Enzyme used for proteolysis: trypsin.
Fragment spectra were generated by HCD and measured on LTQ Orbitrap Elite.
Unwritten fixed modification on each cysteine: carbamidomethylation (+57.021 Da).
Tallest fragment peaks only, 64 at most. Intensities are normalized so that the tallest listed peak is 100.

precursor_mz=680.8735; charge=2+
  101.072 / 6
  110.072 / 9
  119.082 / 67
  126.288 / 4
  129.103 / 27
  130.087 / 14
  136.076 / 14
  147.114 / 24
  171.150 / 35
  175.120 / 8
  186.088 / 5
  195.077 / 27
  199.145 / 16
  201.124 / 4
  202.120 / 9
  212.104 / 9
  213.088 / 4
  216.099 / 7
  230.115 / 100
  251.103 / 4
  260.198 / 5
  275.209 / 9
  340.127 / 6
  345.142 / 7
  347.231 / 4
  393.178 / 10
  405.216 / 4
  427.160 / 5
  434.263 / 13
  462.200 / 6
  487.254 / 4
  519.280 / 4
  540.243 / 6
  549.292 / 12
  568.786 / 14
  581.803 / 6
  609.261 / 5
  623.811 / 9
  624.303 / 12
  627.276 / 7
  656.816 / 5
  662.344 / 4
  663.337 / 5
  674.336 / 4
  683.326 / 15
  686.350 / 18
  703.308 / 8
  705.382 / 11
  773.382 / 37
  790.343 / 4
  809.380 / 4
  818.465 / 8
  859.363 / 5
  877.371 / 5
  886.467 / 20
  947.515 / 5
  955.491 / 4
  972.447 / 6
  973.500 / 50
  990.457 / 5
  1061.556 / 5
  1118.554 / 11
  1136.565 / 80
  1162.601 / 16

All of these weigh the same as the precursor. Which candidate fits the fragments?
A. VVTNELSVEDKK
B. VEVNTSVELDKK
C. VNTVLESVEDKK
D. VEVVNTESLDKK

(A)
Matching the b and y ions to the spectrum gives 10 for A, 3 for B, 5 for C and 2 for D.

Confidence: near certain, 99%
Fragment matches:
* 147.114 = y(1)
* 275.209 = y(2)
* 519.280 = y(4)
* 705.382 = y(6)
* 818.465 = y(7)
* 947.515 = y(8)
* 1061.556 = y(9)
* 1162.601 = y(10)
* 581.803 = y(10)++
* 199.145 = b(2)
* 129.103 = y(1)-H2O
* 130.087 = y(1)-NH3
* 171.150 = a(2)